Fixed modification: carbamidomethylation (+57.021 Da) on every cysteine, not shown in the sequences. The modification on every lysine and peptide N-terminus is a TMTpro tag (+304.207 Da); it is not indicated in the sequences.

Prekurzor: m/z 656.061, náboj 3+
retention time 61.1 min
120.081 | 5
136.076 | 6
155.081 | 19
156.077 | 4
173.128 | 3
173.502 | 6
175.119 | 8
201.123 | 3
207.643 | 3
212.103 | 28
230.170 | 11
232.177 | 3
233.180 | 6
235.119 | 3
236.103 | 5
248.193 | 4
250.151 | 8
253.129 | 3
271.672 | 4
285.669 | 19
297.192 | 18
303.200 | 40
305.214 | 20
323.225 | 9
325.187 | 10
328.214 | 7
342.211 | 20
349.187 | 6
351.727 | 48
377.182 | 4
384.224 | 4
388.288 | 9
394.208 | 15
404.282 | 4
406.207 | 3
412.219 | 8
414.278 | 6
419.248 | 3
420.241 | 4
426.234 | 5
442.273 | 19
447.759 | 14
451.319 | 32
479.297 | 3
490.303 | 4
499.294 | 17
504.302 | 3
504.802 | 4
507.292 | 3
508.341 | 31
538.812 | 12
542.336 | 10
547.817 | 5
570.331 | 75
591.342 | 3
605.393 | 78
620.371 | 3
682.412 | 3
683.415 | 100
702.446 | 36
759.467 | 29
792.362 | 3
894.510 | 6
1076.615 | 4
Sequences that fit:
1) HGAIPGGLSIGPPGK [99%]
Mods: only the fixed ones; Molecular formula: C77[13C]14H150N20[15N]4O23; Theoretical neutral mass: 1965.1657 Da; Share of listed intensity explained: 80%; Cleavages seen: 13 of 14; From protein: Trinucleotide repeat containing adaptor 6C (Tnrc6c, D3ZRA6); Species: Rattus norvegicus; Order not shown by the fragments: P5-G6
Assigned peaks:
y1 451.319
y2 508.341
y3 605.393
y3^2 303.200
y4 702.446
y4^2 351.727
y5 759.467
b1 442.273
b2 499.294
b2^2 250.151
b3 570.331
b3^2 285.669
b4 683.415
b4^2 342.211
b6^2 419.248
b7 894.510
b7^2 447.759
b8^2 504.302
b9^2 547.817
b9-H2O 1076.615
b9-H2O^2 538.812
a1 414.278
a3 542.336
int. PG 155.081
int. LS-CO 173.128
int. LS 201.123
int. PGG 212.103
int. IPGG 325.187
int. PGGLS 412.219
tag ion 305.214
b8^2 isotope 504.802

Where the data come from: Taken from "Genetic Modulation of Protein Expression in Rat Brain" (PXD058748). Species: Rattus norvegicus. The sample: material: whole brain. Protease: trypsin. The spectra come from Orbitrap Fusion, and fragmentation was by HCD.